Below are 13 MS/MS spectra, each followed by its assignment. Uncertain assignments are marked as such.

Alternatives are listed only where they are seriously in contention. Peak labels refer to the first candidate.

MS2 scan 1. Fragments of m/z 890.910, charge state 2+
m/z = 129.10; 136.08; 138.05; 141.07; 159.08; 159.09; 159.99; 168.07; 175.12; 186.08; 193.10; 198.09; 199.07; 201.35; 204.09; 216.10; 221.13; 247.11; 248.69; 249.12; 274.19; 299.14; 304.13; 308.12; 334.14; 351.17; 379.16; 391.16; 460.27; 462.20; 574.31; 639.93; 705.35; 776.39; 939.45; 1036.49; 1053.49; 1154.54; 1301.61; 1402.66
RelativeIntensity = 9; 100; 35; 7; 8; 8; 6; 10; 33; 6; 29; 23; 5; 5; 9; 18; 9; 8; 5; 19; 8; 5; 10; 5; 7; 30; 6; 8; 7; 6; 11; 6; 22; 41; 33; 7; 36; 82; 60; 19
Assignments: none made
Best match: unknown

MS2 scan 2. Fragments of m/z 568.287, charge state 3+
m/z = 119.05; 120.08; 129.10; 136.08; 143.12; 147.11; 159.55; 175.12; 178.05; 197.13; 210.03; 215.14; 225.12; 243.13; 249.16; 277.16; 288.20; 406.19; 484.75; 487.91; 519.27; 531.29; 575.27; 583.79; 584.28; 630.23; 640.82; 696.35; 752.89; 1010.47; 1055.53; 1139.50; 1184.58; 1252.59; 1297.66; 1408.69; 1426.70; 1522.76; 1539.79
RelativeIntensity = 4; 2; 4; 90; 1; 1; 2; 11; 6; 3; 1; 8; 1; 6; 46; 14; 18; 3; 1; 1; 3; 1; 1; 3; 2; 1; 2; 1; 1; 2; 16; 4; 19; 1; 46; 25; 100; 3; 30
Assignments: y1+ +R at 175.12, y4+ +NE[Methyl]V at 531.29, y8++ at 484.75, y9+ +S at 1055.53, y10+ +E at 1184.58, y11+ +L at 1297.66, y12+ +E at 1426.70, y13+ +L at 1539.79, b2+ +YL at 277.16, b3+ +E at 406.19, y9-H2O++ at 519.27, y10-H2O++ at 583.79, y10-NH3++ at 584.28, y11-NH3++ at 640.82, y12-H2O+ at 1408.69, y13-NH3+ at 1522.76, a2+ at 249.16, int. LE-CO at 215.14, int. LE-H2O at 225.12, int. LE at 243.13, imm Y at 136.08
Best match: YLELESSGHRNE[Methyl]VR (confidence 80%)

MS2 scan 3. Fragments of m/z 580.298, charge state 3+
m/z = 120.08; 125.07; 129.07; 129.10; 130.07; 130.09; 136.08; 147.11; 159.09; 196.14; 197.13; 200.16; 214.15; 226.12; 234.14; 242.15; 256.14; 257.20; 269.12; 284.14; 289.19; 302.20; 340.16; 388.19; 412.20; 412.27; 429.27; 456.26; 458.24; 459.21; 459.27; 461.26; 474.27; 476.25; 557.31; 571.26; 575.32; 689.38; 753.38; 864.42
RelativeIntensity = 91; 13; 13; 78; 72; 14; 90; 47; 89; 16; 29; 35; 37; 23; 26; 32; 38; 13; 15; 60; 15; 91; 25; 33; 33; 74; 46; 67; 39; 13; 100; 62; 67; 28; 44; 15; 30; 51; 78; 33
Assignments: y1+ +K at 147.11, y2+ +S at 234.14, y7+ at 753.38, b2+ +QI at 242.15, b4+ +YA at 476.25, b5+ +V at 575.32, y1-H2O+ at 129.10, y1-NH3+ at 130.09, y7-CH4SO+ at 689.38, y8-NH3+ at 864.42, b3-NH3+ at 388.19, b4-H2O+ at 458.24, b5-H2O+ at 557.31, a2+ at 214.15, int. PWQ at 412.20, imm Y at 136.08, imm W at 159.09
Best match: QIYAVPWQGTM[Oxidation]TLSK (confidence 90%)
Bonds covered: 6 of 14

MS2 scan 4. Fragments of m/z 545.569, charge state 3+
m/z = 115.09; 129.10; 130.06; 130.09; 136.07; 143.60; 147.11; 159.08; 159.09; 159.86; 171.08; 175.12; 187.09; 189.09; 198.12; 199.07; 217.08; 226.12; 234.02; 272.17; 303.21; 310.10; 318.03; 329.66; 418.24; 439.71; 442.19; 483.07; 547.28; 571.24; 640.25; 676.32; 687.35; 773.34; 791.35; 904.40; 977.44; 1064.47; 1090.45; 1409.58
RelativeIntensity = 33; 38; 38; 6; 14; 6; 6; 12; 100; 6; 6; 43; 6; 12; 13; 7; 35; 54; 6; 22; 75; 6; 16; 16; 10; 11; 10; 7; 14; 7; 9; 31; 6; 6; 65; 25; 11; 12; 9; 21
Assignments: y1+ +R at 175.12, y2+ +K at 303.21, y3+ +D at 418.24, y4+ +E at 547.28, y5+ +E at 676.32, y6+ +D at 791.35, y7+ +W at 977.44, y8+ +S at 1064.47, y11+ +SEE at 1409.58, b2+ +PQ at 226.12, b4+ +SE at 442.19, b5+ +E at 571.24, y2-NH3++ at 143.60, y5-H2O++ at 329.66, y6-H2O+ at 773.34, b6-H2O+ at 640.25, a2+ at 198.12, int. SE-CO at 189.09, int. SE-H2O at 199.07, int. SE at 217.08, imm W at 159.09
Best match: PQSEESWDEEDKR (confidence 99%)
Bonds covered: 10 of 12

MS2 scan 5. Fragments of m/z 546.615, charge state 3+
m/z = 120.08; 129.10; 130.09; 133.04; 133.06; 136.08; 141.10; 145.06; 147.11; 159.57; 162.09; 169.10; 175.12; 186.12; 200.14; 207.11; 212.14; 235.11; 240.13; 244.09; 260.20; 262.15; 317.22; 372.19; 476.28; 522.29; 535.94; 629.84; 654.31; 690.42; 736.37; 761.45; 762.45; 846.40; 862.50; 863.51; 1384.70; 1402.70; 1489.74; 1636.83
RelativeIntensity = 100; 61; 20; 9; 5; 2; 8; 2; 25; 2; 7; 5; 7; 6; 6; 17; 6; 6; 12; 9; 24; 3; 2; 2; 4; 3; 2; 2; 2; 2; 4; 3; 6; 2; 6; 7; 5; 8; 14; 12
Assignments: y1+ +K at 147.11, y2+ +L at 260.20, y4+ +FD at 522.29, b3+ +[Carbamidomethyl]-AKD at 372.19, y1-H2O+ at 129.10, y1-NH3+ at 130.09, b2-NH3+ at 240.13, b2-H2O++ at 120.08, int. DQ at 244.09, imm C(cam) at 133.04
Best match: [Carbamidomethyl]-AKDQLTC[Carbamidomethyl]NKFDLK (confidence 25%); AKD[Carbamidomethyl]QLTC[Carbamidomethyl]NKFDLK (confidence 10%)
Too few site-determining ions to place the modification firmly.

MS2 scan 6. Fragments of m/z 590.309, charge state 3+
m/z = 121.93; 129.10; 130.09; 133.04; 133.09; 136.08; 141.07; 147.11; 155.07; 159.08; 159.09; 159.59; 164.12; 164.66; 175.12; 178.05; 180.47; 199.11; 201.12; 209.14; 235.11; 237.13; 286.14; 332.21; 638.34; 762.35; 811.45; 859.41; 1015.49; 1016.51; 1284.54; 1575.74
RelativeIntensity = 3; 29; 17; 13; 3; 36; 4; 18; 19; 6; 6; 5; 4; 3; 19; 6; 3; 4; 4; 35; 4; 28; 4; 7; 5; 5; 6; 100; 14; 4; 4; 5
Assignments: y1+ +R at 175.12, y5+ at 762.35, y6+ +P at 859.41, y8+ +GV at 1015.49, b2+ +HV at 237.13, b8+ at 811.45, b3-H2O+ at 332.21, a2+ at 209.14, int. GT-H2O at 141.07, int. GT at 159.08, int. TV at 201.12, imm Y at 136.08
Best match: HVLFGTVGVPEH[Carbamidomethyl]TYR (confidence 30%); HVLFGTVGVPE[Carbamidomethyl]HTYR (confidence 10%)
Too few site-determining ions to place the modification firmly.

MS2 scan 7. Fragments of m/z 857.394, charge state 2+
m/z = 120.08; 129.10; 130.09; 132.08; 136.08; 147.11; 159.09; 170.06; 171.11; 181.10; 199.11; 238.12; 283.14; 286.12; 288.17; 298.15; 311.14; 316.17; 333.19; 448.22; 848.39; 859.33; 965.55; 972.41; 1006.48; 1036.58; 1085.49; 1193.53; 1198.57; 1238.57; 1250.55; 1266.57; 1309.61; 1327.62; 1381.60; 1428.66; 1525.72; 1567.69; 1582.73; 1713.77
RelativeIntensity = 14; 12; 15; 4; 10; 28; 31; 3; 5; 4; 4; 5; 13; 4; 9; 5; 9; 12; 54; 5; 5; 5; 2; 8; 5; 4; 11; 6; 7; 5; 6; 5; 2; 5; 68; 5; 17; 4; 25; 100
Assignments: y1+ +K at 147.11, y2+ +W at 333.19, y3+ +D at 448.22, y6+ +EME[Cation:Na] at 859.33, y7+ +I at 972.41, y8+ +L at 1085.49, y9+ +L at 1198.57, y10+ +E at 1327.62, y11+ +T at 1428.66, y12+ +P at 1525.72, y13+ +G at 1582.73, b3+ +MGP at 286.12, b11+ at 1266.57, b12+ +D at 1381.60, b13+ +W at 1567.69, y1-H2O+ at 129.10, y1-NH3+ at 130.09, y2-NH3+ at 316.17, y10-H2O+ at 1309.61, a11+ at 1238.57, prec-H2O++ at 848.39, prec+ at 1713.77, int. PT-CO at 171.11, int. PT-H2O at 181.10, int. PT at 199.11, imm W at 159.09
Best match: MGPTELLIEMEDWK + a sodium ion in place of a proton (+21.982 Da) (site open) (confidence 90%)

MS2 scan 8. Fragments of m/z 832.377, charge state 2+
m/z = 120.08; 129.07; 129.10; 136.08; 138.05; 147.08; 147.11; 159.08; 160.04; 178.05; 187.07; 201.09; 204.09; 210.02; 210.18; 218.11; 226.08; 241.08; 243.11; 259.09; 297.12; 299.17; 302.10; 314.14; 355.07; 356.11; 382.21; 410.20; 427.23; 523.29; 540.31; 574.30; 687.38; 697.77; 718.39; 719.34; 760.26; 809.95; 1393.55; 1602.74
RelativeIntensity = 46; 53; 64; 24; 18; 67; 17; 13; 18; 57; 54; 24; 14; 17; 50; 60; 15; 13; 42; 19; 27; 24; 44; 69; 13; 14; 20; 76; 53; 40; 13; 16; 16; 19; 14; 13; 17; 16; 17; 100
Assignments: y2+ +GA at 147.08, y3+ +A at 218.11, b2+ +QN at 243.11, b3+ +A at 314.14, b4+ +L at 427.23, b5+ +L at 540.31, b6+ +F at 687.38, y2-H2O+ at 129.07, b2-NH3+ at 226.08, b3-NH3+ at 297.12, b4-NH3+ at 410.20, b5-NH3+ at 523.29, int. GE-CO at 159.08, int. GE at 187.07, int. AE at 201.09, int. EE-H2O at 241.08, int. EE at 259.09, int. NAL at 299.17, int. EDG at 302.10, imm F at 120.08
Best match: QNALLFAEEEDGEAGA (confidence 90%)
Bonds covered: 7 of 15

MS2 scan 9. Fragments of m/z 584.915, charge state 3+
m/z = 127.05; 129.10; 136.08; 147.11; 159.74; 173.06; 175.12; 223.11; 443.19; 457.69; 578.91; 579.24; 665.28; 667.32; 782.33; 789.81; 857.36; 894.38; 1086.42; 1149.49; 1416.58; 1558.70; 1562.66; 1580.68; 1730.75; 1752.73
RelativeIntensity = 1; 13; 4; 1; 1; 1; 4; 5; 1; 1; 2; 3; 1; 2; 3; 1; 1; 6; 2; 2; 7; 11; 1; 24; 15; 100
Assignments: y1+ +R at 175.12, y5+ at 667.32, y13+ at 1580.68, b2+ +GD at 173.06, b10+ at 1086.42, b14++ at 789.81, y11-NH3++ at 665.28, y12-NH3+ at 1416.58, y13-H2O+ at 1562.66, y13-NH3++ at 782.33, prec-H2O+++ at 578.91, prec-NH3+++ at 579.24, prec+ at 1752.73, imm Y at 136.08
Best match: GDFSSANNRDNTYNR, carrying a sodium ion in place of a proton (+21.982 Da) at an undetermined site (confidence 40%)

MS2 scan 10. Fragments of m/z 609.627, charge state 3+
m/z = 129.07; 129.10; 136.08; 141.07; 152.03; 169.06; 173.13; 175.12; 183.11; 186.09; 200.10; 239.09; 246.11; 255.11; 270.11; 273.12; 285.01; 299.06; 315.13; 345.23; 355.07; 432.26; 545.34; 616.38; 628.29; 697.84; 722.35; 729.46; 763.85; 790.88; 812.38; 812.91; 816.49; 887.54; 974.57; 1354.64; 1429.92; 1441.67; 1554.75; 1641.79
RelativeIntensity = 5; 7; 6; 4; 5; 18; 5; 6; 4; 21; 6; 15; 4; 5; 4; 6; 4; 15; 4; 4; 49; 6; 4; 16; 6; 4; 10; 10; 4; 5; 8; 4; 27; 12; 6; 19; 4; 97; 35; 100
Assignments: y11++ at 628.29, y12+ +V at 1354.64, y13+ +S at 1441.67, y14+ +I at 1554.75, y15+ +S at 1641.79, b2+ +GQ at 186.09, b3+ +S at 273.12, y1-H2O+ at 129.07, y15-H2O++ at 812.38, b2-NH3+ at 169.06, b3-H2O+ at 255.11
Best match: GQSISVTSIRPC[Carbamidomethyl]AAETQ, carrying a sodium ion in place of a proton (+21.982 Da) at an undetermined site (confidence 40%)

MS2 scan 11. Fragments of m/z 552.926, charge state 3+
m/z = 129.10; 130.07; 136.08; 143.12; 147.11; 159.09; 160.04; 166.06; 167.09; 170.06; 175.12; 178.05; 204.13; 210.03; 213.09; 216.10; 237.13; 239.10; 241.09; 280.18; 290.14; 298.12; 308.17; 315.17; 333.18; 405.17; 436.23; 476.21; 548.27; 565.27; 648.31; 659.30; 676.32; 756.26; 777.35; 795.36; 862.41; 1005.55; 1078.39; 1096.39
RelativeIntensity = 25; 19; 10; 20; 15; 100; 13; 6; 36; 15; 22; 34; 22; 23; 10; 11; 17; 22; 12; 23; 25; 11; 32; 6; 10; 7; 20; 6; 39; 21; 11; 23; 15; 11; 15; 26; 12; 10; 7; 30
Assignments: y1+ +K at 147.11, y2+ +G at 204.13, y3+ +E at 333.18, y3++ at 167.09, y5+ +SQ at 548.27, y6+ +Q at 676.32, y7+ +W at 862.41, b2+ +H[Carbamidomethyl]I at 308.17, b3+ +Q at 436.23, b4+ +E at 565.27, b6+ +TE at 795.36, y1-H2O+ at 129.10, y3-H2O+ at 315.17, y6-NH3+ at 659.30, b5-H2O+ at 648.31, b6-H2O+ at 777.35, a2+ at 280.18, int. QS at 216.10, imm W at 159.09
Best match: H[Carbamidomethyl]IQETEWQSQEGK (confidence 45%); [Carbamidomethyl]-HIQETEWQSQEGK (confidence 25%)
Too few site-determining ions to place the modification firmly.

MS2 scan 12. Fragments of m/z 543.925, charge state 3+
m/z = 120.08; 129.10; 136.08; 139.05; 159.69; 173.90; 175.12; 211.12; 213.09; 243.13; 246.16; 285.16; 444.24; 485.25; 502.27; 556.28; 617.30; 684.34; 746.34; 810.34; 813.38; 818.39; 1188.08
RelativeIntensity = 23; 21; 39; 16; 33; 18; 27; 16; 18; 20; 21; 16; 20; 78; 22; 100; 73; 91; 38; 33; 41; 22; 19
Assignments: y1+ +R at 175.12, y2+ +A at 246.16, y4+ +QQ at 502.27, y5+ +D at 617.30, y6+ +E at 746.34, b2+ +[Carbamidomethyl]-AR at 285.16, b4+ +AE at 485.25, b4++ at 243.13, b5+ +A at 556.28, b6+ +Q at 684.34, b7+ +E at 813.38
Best match: [Carbamidomethyl]-ARAEAQEAEDQQAR (confidence 70%)

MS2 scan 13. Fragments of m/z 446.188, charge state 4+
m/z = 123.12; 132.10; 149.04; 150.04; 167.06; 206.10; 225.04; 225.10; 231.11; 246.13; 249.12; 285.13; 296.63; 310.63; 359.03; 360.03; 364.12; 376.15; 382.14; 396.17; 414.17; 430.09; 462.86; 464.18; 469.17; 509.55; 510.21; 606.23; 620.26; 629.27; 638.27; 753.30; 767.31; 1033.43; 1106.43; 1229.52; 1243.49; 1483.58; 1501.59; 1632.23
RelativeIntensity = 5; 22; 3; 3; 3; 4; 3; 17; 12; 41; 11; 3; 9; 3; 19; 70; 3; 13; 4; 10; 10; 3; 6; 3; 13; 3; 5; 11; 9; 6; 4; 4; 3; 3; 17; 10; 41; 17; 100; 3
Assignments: y1+ +L at 132.10, y12++ at 753.30, b3+ +EFH at 414.17, b5+ +SH at 638.27, b6+ +E at 767.31, b3-H2O+ at 396.17, b5-H2O+ at 620.26, b5-H2O++ at 310.63, b8-H2O+ at 1033.43, b10-H2O++ at 629.27, b12-H2O+ at 1501.59, a2+ at 249.12, int. HED-H2O at 364.12, int. HED at 382.14, int. SHED at 469.17
Best match: EFHSHEFHSHEDML (confidence 85%)
Bonds covered: 5 of 13

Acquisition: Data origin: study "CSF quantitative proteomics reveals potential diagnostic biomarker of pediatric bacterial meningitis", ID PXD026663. This one is from Homo sapiens. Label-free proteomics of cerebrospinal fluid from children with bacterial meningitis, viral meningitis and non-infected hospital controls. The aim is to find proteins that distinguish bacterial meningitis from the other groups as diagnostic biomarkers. CSF 50 ul, RapigestSF denaturation, DTT reduction, IAM alkylation, overnight trypsin digestion, desalting; nanoLC (EASY-nLC 1000) Q Exactive Plus, 120 min gradient, DDA HCD. The protease here was trypsin. Fragment m/z values are singly charged equivalents where a charge could be assigned, and as recorded otherwise.